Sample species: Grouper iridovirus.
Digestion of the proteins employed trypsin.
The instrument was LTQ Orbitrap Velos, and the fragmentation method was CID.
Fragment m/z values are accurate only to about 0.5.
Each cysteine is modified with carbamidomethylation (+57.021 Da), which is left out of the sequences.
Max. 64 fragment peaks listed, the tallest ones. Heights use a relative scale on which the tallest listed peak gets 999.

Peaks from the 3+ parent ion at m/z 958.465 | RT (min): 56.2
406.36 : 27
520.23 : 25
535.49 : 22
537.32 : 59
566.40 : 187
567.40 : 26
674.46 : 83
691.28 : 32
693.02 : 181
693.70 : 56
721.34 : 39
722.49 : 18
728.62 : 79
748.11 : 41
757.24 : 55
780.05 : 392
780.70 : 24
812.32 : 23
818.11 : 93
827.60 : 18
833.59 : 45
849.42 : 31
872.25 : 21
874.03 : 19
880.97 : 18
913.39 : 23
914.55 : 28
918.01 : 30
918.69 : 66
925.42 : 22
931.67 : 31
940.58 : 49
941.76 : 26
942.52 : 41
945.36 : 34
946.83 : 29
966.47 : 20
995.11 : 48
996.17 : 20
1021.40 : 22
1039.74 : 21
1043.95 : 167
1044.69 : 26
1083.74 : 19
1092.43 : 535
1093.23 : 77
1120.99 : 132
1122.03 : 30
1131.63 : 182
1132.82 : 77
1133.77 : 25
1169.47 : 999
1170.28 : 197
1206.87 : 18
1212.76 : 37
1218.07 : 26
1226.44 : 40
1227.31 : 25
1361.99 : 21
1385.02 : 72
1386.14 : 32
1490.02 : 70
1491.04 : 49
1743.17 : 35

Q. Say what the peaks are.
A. y(5) 535.49; b(5) 537.32; y(11) 2+ 566.40; b(7)-NH3 674.46; b(7) 691.28; y(14) 2+ 693.02; y(7) 721.34; y(7) isotope 722.49; y(26) 3+ 780.05; y(27) 3+ 818.11; y(8) 849.42; b(20) 2+ 872.25; a(10) 914.55; y(20) 2+ 918.01; b(10)-NH3 925.42; b(10) 942.52; y(22) 2+ 995.11; y(23) 2+ 1043.95; y(24) 2+ 1092.43; y(25) 2+ 1120.99; y(11) 1131.63; y(11) isotope 1132.82; y(26) 2+ 1169.47; y(12)-H2O 1212.76; y(27) 2+ 1226.44

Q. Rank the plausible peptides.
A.
1. FSGMNPGPPGPPGPAGAPGVPGQKGETGMAR [almost certain]

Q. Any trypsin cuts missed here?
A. Yes, 1; the enzyme did not cut after K24.

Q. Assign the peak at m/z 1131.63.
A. Peak at m/z 1131.63, assigned y(11): the last 11 residues (PGQKGETGMAR), charge 1+.

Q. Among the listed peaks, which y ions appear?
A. y5, y7, y8, y11, y14, y20, y22, y23, y24, y25, y26 and y27.

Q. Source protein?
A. Collagen-like protein (GIV63, Q5GAF3), residues 273 to 303.